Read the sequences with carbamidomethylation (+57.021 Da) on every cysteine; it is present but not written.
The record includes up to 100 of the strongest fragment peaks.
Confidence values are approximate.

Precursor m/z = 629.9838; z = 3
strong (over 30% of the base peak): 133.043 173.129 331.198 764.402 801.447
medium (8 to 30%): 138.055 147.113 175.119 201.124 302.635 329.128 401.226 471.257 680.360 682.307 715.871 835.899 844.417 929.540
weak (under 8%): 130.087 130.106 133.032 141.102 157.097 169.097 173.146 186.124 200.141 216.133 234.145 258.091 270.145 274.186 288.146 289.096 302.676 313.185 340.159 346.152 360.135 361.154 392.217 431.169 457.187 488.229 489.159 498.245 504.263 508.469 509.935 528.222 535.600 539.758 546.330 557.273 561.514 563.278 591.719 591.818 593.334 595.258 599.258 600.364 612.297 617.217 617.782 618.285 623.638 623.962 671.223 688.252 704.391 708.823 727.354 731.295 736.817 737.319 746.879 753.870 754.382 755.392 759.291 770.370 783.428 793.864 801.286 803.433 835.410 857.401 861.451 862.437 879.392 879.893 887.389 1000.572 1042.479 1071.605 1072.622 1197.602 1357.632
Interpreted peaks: y1-NH3 at 130.087; imm(C(cam)) at 133.043; internal PA-CO at 141.102; y1 at 147.113; y3-H2O++ at 157.097; internal PA at 169.097; a2 at 173.129; internal AK at 200.141; b2 at 201.124; y2-H2O at 216.133; y2 at 234.145; internal CP at 258.091; internal CQ at 289.096; y3-H2O at 313.185; internal CPA at 329.128; y3 at 331.198; internal ACQ at 360.135; b3 at 361.154; y8-H2O++ at 392.217; y8++ at 401.226; internal ACQA at 431.169; internal PACQ at 457.187; internal PGTSK at 471.257; internal CPAC at 489.159; y15+++ at 509.935; internal PACQA at 528.222; y5 at 546.330; y16+++ at 563.278; y12-NH3++ at 591.818; internal PACQAA at 599.258; b12-H2O++ at 612.297; y13++ at 680.360; y7 at 704.391; y14++ at 715.871; y15-H2O++ at 755.392; y15++ at 764.402; b15-H2O++ at 770.370; y8-H2O at 783.428; y8 at 801.447; y16-H2O++ at 835.410; y16-NH3++ at 835.899; y16++ at 844.417; y9 at 929.540; y10 at 1000.572; y11 at 1071.605
First choice: TVCPACQAAKPGTSKPSK
Conf.: 0.99
Next best: none
Intensity explained: 72% | Protein's organism: Echinococcus multilocularis | Measured neutral mass: 1886.930 Da

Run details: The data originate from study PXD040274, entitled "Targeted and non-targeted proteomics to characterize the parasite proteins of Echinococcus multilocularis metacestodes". Taxon: Echinococcus multilocularis. The sample: material: metacestode vesicle tissue; method: nanoLC C18, Q Exactive, data-dependent label-free. enzyme=trypsin. These are HCD spectra.